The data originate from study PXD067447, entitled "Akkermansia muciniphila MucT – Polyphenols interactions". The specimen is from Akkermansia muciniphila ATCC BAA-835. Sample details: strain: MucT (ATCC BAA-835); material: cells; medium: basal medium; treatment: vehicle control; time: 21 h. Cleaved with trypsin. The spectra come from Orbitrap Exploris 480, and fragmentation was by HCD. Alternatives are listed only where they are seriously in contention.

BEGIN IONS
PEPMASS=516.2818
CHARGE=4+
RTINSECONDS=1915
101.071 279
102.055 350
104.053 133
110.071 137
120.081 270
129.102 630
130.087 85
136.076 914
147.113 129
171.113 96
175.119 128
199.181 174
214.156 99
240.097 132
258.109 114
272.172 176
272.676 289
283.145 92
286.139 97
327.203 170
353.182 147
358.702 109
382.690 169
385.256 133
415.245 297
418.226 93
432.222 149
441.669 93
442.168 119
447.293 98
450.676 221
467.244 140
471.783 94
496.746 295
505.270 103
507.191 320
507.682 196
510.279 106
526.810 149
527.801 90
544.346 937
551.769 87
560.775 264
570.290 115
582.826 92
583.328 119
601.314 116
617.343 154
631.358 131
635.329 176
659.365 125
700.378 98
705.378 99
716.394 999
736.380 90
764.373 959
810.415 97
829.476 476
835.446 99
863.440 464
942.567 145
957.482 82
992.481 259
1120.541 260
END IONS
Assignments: 147.113 y1 +K, 447.293 y4 +TKA, 544.346 y5 +P, 272.676 y5(2+), 716.394 y7 +GD, 358.702 y7(2+), 829.476 y8 +L, 415.245 y8(2+), 942.567 y9 +L, 471.783 y9(2+), 467.244 b3 +YFR, 635.329 b5 +PA, 764.373 b6 +E, 382.690 b6(2+), 863.440 b7 +V, 432.222 b7(2+), 992.481 b8 +E, 496.746 b8(2+), 1120.541 b9 +Q, 560.775 b9(2+), 129.102 y1-18, 130.087 y1-17, 526.810 y10-18(2+), 551.769 b9-18(2+), 283.145 a2, 736.380 a6, 835.446 a7, 171.113 int LG, 240.097 int EQ-18, 258.109 int EQ, 286.139 int LGD, 327.203 int PTK, 101.071 imm(Q), 102.055 imm(E), 120.081 imm(F), 136.076 imm(Y)
Best hit: YFRPAEVEQLLGDPTKAK
Assignment confidence: very high
Could also be: none
Monoisotopic mass: 2061.0895 Da
Precursor error: +4.2 ppm
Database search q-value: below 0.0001
Protein match: GDP-mannose 4,6-dehydratase (gmd, B2URI9)
Protein positions: 305-322
Observed mass: 2061.098 Da